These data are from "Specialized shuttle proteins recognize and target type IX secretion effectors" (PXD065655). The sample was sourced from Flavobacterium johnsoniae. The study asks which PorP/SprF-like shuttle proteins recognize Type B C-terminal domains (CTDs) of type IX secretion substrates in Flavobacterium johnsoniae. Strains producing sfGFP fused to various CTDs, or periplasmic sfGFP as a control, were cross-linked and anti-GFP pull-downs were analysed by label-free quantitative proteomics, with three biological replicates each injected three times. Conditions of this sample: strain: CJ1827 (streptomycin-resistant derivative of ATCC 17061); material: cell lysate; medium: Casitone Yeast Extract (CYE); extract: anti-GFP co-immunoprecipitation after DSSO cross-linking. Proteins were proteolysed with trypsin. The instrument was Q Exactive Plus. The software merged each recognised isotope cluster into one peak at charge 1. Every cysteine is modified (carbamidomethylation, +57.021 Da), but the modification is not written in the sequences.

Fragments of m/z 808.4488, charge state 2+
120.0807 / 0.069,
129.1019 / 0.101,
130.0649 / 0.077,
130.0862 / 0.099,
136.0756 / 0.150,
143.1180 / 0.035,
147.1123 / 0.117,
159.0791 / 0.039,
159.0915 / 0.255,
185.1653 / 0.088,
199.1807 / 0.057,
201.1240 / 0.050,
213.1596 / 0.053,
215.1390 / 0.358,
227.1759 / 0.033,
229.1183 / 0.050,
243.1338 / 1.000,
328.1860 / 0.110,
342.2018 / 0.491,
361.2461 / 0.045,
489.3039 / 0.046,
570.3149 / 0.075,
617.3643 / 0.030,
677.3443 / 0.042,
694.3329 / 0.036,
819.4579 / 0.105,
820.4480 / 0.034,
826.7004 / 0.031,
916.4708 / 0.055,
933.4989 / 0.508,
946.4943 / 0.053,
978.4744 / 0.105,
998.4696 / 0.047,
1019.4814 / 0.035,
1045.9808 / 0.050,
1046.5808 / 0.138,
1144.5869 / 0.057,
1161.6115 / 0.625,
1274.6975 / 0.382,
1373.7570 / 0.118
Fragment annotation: 147.1123: y1, 361.2461: y3, 489.3039: y4, 617.3643: y5, 819.4579: y7, 933.4989: y8, 1046.5808: y9, 1161.6115: y10, 1274.6975: y11, 1373.7570: y12, 243.1338: b2, 342.2018: b3, 570.3149: b5, 129.1019: y1-H2O, 130.0862: y1-NH3, 916.4708: y8-NH3, 1144.5869: y10-NH3, 215.1390: a2, 185.1653: internal VI-CO, 201.1240: internal EV-CO, 213.1596: internal VI, 229.1183: internal EV, 328.1860: internal VID
Leading candidate: LEVIDINTTQQTIK
Probability correct: 0.99
Other contenders: none
Modified residues: none | Molecular formula: C70H122N18O25 | Monoisotopic mass: 1614.8829 Da | Backbone bonds with an ion: 10 of 13 | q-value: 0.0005 | Order not shown by the fragments: L1-E2, T12-I13